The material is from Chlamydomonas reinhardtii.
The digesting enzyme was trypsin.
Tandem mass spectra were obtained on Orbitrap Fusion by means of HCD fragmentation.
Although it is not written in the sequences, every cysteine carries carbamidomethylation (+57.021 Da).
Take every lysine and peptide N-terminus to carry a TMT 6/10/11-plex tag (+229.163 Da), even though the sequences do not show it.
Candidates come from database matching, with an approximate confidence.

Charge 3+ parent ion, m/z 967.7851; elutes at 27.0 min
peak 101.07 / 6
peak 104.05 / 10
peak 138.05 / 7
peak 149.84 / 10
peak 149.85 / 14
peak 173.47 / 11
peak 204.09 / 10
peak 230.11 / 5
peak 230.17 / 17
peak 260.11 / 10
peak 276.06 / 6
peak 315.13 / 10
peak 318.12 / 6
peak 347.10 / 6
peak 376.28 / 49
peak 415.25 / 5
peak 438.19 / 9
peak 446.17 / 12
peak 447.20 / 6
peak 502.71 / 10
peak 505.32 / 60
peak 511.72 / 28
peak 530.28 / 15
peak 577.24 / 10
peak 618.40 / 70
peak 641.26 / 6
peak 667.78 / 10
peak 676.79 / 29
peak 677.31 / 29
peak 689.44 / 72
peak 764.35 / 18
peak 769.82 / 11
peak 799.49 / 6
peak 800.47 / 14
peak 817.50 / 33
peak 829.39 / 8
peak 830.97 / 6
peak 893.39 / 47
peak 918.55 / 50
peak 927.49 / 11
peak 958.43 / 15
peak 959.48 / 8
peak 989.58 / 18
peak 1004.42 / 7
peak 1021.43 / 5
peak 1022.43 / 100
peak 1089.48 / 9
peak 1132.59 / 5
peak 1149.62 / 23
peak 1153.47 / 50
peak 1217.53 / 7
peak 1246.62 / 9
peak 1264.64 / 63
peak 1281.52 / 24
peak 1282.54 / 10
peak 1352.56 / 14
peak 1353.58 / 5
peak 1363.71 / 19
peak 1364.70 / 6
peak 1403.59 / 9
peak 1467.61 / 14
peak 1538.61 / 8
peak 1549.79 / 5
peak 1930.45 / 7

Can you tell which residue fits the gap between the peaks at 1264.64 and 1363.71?
Gap 99.07: valine (V), residue mass 99.07.

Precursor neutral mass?
The neutral mass is 2900.333 Da, from (m/z − 1.00728) × 3.

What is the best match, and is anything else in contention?
NADM[+15.9949]SEEMQADAVDCATQALEK [0.99]

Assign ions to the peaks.
b7 1022.43
y4 689.44
y3 618.40
y9 1264.64
y2 505.32
y6 918.55
b8 1153.47
y1 376.28
b6 893.39
y5 817.50
b4 677.31
b9 1281.52
y8 1149.62
y10 1363.71
b5 764.35
y7 989.58
whole tag 230.17
b3 530.28
b7-CH4SO 958.43
y5-NH3 800.47
b10 1352.56
b11 1467.61
int MQAD 446.17
int MQ 260.11
int QAD 315.13
M immonium 104.05
b8-CH4SO 1089.48
b11-CH4SO 1403.59
y9-H2O 1246.62
b6-CH4SO 829.39
b12 1538.61
b9-CH4SO 1217.53
b7-H2O 1004.42
y5-H2O 799.49
int DCA 347.10
Q immonium 101.07
int DC 276.06
b2 415.25
y8-NH3 1132.59
int TQ 230.11
y12 1549.79

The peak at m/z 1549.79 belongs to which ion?
Ion: y12. m/z: 1549.79. Corresponds to the last 12 residues (DAVDCATQALEK), charge 1+.

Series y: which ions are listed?
y1, y2, y3, y4, y5, y6, y7, y8, y9, y10 and y12.

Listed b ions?
b2, b3, b4, b5, b6, b7, b8, b9, b10, b11 and b12.

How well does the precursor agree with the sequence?
Computed m/z 967.7821, giving +3.1 ppm error.